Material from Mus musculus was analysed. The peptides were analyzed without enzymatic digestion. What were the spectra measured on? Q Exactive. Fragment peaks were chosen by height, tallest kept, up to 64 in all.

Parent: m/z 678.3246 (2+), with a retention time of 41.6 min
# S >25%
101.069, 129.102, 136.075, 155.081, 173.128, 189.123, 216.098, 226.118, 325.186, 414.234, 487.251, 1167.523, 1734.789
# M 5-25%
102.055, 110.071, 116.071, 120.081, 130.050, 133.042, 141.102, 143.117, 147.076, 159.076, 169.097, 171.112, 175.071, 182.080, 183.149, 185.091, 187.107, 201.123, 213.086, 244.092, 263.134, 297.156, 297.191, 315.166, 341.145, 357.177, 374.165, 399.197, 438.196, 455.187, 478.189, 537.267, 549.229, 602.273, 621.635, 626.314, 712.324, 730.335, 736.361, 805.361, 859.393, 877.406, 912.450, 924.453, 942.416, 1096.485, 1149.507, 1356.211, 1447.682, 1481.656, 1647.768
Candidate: SSAQLDQPDPGAVA
Estimated confidence: confident, 99%
Competing matches: none in contention
Mods: none
Chemical formula: C56H90N16O23
Explained intensity: 38%
Bonds covered: 8 of 13
Protein: Triokinase/FMN cyclase (Tkfc, Q8VC30)
Taxon: Mus musculus
Residues whose order the peaks leave open: A3-Q4, P8-D9, P10-G11, V13-A14
Identified fragments: 189.123 -> y2, 414.234 -> y5, 626.314 -> y7, 175.071 -> b2, 374.165 -> b4, 487.251 -> b5, 602.273 -> b6, 730.335 -> b7, 942.416 -> b9, 1096.485 -> b11, 1167.523 -> b12, 171.112 -> y2-H2O, 736.361 -> y8-H2O, 712.324 -> b7-H2O, 1149.507 -> b12-H2O, 147.076 -> a2, 226.118 -> internal-PGA, 325.186 -> internal-PGAV, 341.145 -> internal-DQP, 357.177 -> internal-QLD, 438.196 -> internal-QPDP, 537.267 -> internal-PDPGAV, 101.069 -> imm(Q)